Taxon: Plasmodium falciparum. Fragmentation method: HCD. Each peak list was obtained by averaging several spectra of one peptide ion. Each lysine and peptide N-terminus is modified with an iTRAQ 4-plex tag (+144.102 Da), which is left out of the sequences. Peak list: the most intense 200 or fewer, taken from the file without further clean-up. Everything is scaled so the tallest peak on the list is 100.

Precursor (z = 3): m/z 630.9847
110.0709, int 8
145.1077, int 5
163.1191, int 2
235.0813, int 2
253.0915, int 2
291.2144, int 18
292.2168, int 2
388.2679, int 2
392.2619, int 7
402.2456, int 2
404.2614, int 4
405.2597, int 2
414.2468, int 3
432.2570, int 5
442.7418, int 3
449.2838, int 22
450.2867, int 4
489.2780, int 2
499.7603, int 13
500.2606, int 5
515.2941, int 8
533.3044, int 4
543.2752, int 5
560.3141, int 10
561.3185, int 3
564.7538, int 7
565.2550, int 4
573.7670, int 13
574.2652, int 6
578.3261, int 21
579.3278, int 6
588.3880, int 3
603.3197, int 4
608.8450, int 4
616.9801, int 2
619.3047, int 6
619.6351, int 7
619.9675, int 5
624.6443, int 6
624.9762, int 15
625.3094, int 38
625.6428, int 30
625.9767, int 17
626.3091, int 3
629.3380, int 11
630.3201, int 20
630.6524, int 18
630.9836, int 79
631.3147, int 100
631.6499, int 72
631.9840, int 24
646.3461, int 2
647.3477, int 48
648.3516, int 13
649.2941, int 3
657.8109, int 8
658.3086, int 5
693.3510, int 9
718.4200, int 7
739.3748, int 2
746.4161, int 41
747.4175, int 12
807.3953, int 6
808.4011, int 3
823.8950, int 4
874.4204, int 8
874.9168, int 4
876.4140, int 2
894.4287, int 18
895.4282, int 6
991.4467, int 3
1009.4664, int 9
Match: TSVTNVHNSNDEGTK - 99%
PTMs: only the fixed ones; Molecular formula: C71[13C]6H127N23[15N]2O30; Bond coverage: 11 of 14; Order not fixed by the main ion series: T1-V3, H7-N8
Annotation:
631.31,parent³⁺+i
630.98,parent³⁺
631.65,parent³⁺+2i
647.35,b(5)
746.42,b(6)
625.31,parent-NH3³⁺
625.64,parent-NH3³⁺+i
631.98,parent³⁺+3i
449.28,y(3)
578.33,y(4)
291.21,y(1)
894.43,y(7)
625.98,parent-NH3³⁺+2i
624.98,parent-H2O³⁺
648.35,b(5)+i
747.42,b(6)+i
629.34,b(5)-H2O
560.31,y(4)-H2O
693.35,y(5)
515.29,b(4)-H2O
110.07,Imm-H
392.26,y(2)
564.75,y(9)-NH3²⁺
718.42,a(6)
807.40,y(6)
895.43,y(7)+i
579.33,y(4)+i
432.26,b(3)
145.11,whole tag
404.26,a(3)
565.26,y(9)-NH3²⁺+i
533.30,b(4)
450.29,y(3)+i
991.45,y(8)-NH3
561.32,y(4)-H2O+i
808.40,y(6)+i
414.25,b(3)-H2O
626.31,parent-NH3³⁺+3i
292.22,y(1)+i
876.41,y(7)-H2O
405.26,a(3)+i